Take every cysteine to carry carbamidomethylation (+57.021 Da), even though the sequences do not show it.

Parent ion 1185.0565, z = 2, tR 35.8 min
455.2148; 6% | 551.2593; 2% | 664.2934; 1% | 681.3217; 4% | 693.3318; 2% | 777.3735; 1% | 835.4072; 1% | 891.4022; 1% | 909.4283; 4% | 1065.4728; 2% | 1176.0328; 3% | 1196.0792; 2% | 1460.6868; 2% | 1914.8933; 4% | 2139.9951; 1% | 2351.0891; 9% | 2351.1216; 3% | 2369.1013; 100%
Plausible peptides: {"QTGPAPELDPQVADDAAAAGMTSR": "very likely"}
Mods: none | Formula: C97H157N29O38S | Theoretical neutral mass: 2368.0965 Da | Error: +0.8 ppm | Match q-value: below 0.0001 | Source protein: Uncharacterized protein (CCNA_01581, A0A0H3C8B7) | Location: 85-108 | Residues the ladder does not order: Q1-T2, G3-A5, P6-E7, L8-D9, P10-A13, G20-R24
Identified fragments: {"551.2593": "y5", "664.2934": "b7-17", "681.3217": "b7", "693.3318": "y7", "777.3735": "b8-17", "835.4072": "y9", "909.4283": "b9", "1065.4728": "y11", "1176.0328": "parent-18^2", "1460.6868": "y15", "1914.8933": "y19", "2139.9951": "y22", "2369.1013": "parent"}

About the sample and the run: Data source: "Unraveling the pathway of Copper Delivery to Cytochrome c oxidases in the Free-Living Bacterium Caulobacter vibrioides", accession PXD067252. Organism of origin: Caulobacter vibrioides NA1000. Sample details: strain: NA1000; material: whole cells. Digestion enzyme: trypsin. Data were collected on timsTOF Pro.